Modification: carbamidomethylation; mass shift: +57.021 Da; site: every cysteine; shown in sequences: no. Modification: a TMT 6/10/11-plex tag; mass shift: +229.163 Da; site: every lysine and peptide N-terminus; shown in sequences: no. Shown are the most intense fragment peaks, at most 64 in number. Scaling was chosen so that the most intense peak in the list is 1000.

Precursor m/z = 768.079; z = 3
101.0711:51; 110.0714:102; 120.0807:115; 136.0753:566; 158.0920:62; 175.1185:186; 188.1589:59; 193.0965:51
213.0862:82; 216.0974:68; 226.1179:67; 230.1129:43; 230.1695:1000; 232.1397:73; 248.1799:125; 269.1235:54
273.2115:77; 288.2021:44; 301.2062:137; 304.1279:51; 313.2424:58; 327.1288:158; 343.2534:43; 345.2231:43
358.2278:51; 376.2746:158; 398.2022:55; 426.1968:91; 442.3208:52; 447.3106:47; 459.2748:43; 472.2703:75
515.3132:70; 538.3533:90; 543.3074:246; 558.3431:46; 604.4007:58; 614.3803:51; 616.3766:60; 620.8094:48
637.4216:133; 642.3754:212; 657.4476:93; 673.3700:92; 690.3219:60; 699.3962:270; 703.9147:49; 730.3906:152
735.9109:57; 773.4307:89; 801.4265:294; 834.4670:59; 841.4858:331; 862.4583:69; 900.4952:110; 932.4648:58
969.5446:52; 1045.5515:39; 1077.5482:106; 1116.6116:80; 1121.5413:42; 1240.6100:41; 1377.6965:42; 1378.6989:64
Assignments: y1 +R (175.1185); y2 +G (232.1397); y3 +L (345.2231); y6 +SAL (616.3766); y8 +PQ (841.4858); y9 +Q (969.5446); y10 +F (1116.6116); b1 +A (301.2062); b2 +G (358.2278); b3 +T (459.2748); b4 +V (558.3431); b5 +N[+0.9840] (673.3700); b6 +G (730.3906); b7 +A (801.4265); b8 +V (900.4952); y1-NH3 (158.0920); a1 (273.2115); a7 (773.4307); immonium Q (101.0711); immonium F (120.0807); cleaved tag (230.1695)
Leading candidate: AGTVN[+0.9840]GAVGTQFQPQSALLGR - 0.99
Modifications: deamidation on N5
Monoisotopic mass: 2301.2280 Da
Matched intensity: 44%
Source protein: Metastasis-associated protein MTA3 (Mta3, Q924K8)
Measured neutral mass: 2301.215 Da

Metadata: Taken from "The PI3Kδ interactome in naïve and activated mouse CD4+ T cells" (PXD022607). Source organism: Mus musculus. Recorded for this sample: material: CD4+ T cell blasts; extract: streptavidin affinity purification; mixed: p110δ-AviTag vs control pull-down, unstimulated vs TCR-stimulated. The enzyme used for digestion was trypsin. Measured on Q Exactive Plus (HCD).